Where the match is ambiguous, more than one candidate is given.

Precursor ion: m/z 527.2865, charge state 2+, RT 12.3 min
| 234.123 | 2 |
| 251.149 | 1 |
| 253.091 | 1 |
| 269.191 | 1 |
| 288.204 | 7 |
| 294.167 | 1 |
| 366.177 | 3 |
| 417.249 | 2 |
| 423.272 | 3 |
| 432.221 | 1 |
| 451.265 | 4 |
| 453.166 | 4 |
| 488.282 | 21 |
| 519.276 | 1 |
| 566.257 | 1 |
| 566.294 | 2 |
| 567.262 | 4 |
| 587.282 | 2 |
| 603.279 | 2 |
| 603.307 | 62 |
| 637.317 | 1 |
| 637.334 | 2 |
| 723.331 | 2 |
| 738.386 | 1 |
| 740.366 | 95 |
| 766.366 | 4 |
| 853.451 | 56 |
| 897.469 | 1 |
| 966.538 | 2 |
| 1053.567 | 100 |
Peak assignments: 1053.567 -> parent+ | 740.366 -> y6+ | 603.307 -> y5+ | 853.451 -> y7+ | 488.282 -> y4+ | 288.204 -> y2+ | 766.366 -> b7+ | 451.265 -> b4+ | 366.177 -> internal-LHD | 423.272 -> a4+ | 637.334 -> b6+ | 566.294 -> b5+ | 417.249 -> y3+ | 966.538 -> y8+ | 723.331 -> y6-NH3+ | 251.149 -> internal-LH | 253.091 -> internal-HD
Interpretation: SILHDAELR (99%)
Mods: none; Formula: C45H76N14O15; Precursor mass error: -2.9 ppm; Share of listed intensity explained: 94%; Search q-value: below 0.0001; Observed mass: 1052.558 Da; Order taken from the database: L8-R9

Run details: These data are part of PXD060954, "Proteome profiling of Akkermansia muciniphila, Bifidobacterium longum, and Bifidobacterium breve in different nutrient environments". Organism: Akkermansia muciniphila ATCC BAA-835. Digestion was done with trypsin. Acquisition was done on timsTOF Pro.